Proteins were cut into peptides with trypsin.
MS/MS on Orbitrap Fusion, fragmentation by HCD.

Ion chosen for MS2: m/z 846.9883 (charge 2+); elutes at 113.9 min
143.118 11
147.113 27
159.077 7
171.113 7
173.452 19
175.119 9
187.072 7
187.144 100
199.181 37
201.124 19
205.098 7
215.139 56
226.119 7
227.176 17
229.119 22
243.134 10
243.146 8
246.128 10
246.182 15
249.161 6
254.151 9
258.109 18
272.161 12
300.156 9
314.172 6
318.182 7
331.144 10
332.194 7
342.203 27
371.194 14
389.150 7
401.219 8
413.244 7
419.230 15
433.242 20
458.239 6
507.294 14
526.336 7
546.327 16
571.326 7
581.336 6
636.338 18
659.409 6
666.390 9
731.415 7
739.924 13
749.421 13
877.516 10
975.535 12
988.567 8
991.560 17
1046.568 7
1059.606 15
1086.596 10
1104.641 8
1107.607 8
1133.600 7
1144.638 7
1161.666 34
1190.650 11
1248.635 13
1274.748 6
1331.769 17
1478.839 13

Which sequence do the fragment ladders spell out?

Precursor m/z 846.9883, charge 2+, neutral mass 1691.962 Da.

y series, read from the C-terminus, starting from water plus a proton (19.018):
y1 147.113: +128.095 = K
y2 246.182: +99.069 = V
y4 507.294: +261.112 = a gap (could be F + N, in either order)
y5 636.338: +129.044 = E
y6 749.421: +113.083 = L/I
y7 877.516: +128.095 = K
y8 991.560: +114.044 = N
y9 1104.641: +113.081 = L/I
y10 1161.666: +57.025 = G
y11 1274.748: +113.082 = L/I
y12 1331.769: +57.021 = G
y13 1478.839: +147.070 = F
From the last y ion to the intact peptide (MH+): 214.13 = a gap (could be L/I + T, in either order)

The b ladder begins at 1.007 (a proton) and is read from the N-terminus:
b2 215.139: +214.132 = a gap (could be L/I + T, in either order)
b4 419.230: +204.091 = a gap (could be F + G, in either order)

Putting the steps together: [gap 214.132]FGLGLNKLE[gap 261.112]VK. This is not a full sequence. L = Leu or Ile.

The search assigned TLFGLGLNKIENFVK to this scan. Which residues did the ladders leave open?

The gap of 214.132 is TL, calculated 214.132.
The gap of 261.112 is NF, calculated 261.111.
Peptide mass: 1691.961 Da (calculated).

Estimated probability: 99%
Marked peaks: y1 +K at 147.113 | y2 +V at 246.182 | y4 +NF at 507.294 | y5 +E at 636.338 | y6 +I at 749.421 | y7 +K at 877.516 | y8 +N at 991.560 | y9 +L at 1104.641 | y10 +G at 1161.666 | y10++ at 581.336 | y11 +L at 1274.748 | y12 +G at 1331.769 | y12++ at 666.390 | y13 +F at 1478.839 | y13++ at 739.924 | b2 +TL at 215.139 | b4 +FG at 419.230 | y6-H2O at 731.415 | y10-NH3 at 1144.638 | b4-H2O at 401.219 | b6-H2O at 571.326 | a2 at 187.144 | int GL-CO at 143.118 | int GL at 171.113 | int FG at 205.098 | int IE at 243.134 | int NK at 243.146 | int LFG at 318.182